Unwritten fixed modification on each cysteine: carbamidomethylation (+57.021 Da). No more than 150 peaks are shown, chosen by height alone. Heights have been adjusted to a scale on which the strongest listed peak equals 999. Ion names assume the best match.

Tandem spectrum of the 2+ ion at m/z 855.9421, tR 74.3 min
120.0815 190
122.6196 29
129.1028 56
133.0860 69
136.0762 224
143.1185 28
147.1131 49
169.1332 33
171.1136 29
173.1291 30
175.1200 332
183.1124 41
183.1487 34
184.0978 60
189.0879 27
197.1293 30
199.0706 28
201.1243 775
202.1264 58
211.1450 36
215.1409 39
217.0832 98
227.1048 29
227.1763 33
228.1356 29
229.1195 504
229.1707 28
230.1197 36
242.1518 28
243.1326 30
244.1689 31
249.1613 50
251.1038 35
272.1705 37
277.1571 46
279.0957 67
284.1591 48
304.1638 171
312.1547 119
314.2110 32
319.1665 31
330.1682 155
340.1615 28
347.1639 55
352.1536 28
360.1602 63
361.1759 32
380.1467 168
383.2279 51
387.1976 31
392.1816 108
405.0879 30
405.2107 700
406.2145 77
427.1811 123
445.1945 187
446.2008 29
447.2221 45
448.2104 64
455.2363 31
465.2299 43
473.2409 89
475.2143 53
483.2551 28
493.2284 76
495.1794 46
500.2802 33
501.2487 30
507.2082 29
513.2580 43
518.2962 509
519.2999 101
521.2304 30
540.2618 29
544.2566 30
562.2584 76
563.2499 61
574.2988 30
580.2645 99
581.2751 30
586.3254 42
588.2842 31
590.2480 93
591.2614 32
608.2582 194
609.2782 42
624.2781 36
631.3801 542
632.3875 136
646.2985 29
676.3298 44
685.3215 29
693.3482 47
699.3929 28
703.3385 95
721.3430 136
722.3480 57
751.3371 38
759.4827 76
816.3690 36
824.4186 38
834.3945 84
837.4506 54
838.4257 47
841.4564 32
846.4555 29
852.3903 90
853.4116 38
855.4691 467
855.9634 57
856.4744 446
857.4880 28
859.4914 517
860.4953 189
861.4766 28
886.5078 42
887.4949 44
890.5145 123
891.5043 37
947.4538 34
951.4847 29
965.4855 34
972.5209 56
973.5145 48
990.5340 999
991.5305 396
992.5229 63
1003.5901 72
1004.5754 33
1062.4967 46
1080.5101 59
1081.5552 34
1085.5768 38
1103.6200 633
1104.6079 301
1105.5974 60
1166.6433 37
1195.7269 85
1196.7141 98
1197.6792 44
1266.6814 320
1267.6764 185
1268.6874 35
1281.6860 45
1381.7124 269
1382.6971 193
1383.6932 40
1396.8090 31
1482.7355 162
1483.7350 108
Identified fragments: y7+ (990.5340), a2+ (201.1243), y3+ (405.2107), y8+ (1103.6200), y5+ (631.3801), y6+ (859.4914), y4+ (518.2962), b2+ (229.1195), y7+ isotope (991.5305), y1+ (175.1200), y9+ (1266.6814), y10+ (1381.7124), imm. Y (136.0762), b5+ (608.2582), y6+ isotope (860.4953), b4+ (445.1945), y9+ isotope (1267.6764), y2+ (304.1638), internal TDY (380.1467), b3+ (330.1682), y5+ isotope (632.3875), b6+ (721.3430), b4-H2O+ (427.1811), b3-H2O+ (312.1547), internal DYL (392.1816), y4+ isotope (519.2999), a5+ (580.2645), internal TD (217.0832), b6-H2O+ (703.3385), b5-H2O+ (590.2480), b7+ (852.3903), y3+ isotope (406.2145), internal LTDY (493.2284), internal MK[+100.0160] (360.1602), a2+ isotope (202.1264), b6+ isotope (722.3480), y7-H2O+ (972.5209), internal YL-CO (249.1613), a6+ (693.3482), b8-H2O+ (1062.4967), internal YL (277.1571), internal LT (215.1409), y9+ 2nd isotope (1268.6874), internal IL (227.1763), y4-H2O+ (500.2802), y3-H2O+ (387.1976), b9-H2O++ (588.2842), internal LT-H2O (197.1293), b4+ isotope (446.2008), internal TD-H2O (199.0706), internal TD-CO (189.0879)
Rank 1: DLTDYLMK[+100.0160]ILTER, highly likely, 90%
Modifications: succinylation on K8
Molecular formula: C75H123N17O26S
Error: +8.8 ppm
Share of listed intensity explained: 63%
Cleavages seen: 11 of 12
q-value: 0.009
Precursor neutral mass: 1709.870 Da

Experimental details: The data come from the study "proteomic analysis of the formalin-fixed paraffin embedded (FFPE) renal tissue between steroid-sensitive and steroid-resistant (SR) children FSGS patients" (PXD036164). Derived from Homo sapiens. Sample details: material: kidney biopsy, formalin-fixed paraffin-embedded; clinical group: focal segmental glomerulosclerosis (children). The proteins underwent trypsin digestion. Acquired on Q Exactive HF with HCD.